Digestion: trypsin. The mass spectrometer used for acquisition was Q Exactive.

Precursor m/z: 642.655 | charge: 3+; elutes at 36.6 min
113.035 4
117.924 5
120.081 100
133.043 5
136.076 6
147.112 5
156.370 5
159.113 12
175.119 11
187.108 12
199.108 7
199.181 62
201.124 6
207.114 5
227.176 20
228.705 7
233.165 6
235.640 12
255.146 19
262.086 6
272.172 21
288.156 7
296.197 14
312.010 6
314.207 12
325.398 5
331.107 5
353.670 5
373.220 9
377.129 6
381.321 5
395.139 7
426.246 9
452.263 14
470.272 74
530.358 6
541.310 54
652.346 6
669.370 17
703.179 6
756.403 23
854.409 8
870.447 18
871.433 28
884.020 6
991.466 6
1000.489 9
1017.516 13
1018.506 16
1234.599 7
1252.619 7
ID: IISVTC(+57.02)SFFNSQAPTPR via the M+1 peak 0.60; IISVTC(+57.02)SFFN(+0.98)SQAPTPR 0.20
The 1 Da shift has two readings: isotope or deamidation.
Peak assignments (first sequence):
120.081,immonium F
133.043,immonium C(cam)
159.113,int(SV-28)
175.119,y1
187.108,int(SV)
199.108,int(PT)
199.181,a2
201.124,int(IS)
227.176,b2
235.640,y4(2+)
255.146,y2-17
262.086,int(TC(+57.02))
272.172,y2
288.156,int(SVT)
296.197,b3-18
314.207,b3
373.220,y3
377.129,int(C(+57.02)SF-18)
395.139,int(C(+57.02)SF)
452.263,y4-18
470.272,y4
541.310,y5
652.346,y6-17
669.370,y6
756.403,y7
870.447,y8
1000.489,y9-17
1017.516,y9
1234.599,y11-17